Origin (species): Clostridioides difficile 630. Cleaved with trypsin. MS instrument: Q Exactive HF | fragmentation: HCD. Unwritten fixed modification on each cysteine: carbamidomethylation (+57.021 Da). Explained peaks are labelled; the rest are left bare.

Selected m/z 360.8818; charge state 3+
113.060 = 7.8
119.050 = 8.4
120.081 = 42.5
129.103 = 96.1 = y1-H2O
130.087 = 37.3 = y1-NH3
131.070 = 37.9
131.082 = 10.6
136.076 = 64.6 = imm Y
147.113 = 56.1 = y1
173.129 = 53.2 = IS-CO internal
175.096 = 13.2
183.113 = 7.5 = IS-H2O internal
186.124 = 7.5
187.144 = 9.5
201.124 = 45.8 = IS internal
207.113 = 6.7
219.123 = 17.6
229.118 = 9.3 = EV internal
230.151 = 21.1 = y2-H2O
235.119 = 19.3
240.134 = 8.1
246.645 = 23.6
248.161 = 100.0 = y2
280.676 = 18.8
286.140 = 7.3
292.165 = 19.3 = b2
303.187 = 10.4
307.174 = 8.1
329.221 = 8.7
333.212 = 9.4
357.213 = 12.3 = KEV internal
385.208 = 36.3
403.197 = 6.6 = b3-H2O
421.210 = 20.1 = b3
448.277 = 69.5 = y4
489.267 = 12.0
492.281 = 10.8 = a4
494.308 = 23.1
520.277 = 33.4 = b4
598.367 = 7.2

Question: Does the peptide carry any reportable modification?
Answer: No modifications to list.

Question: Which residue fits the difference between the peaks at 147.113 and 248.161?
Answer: Gap 101.048: threonine (T), residue mass 101.048.

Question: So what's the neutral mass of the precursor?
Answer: It comes to 1079.624 Da, via (m/z − 1.00728) × 3.

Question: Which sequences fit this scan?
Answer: YKEVISITK - almost certain

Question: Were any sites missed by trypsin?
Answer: The peptide has 1, after K2.

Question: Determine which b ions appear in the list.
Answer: b2, b3 and b4.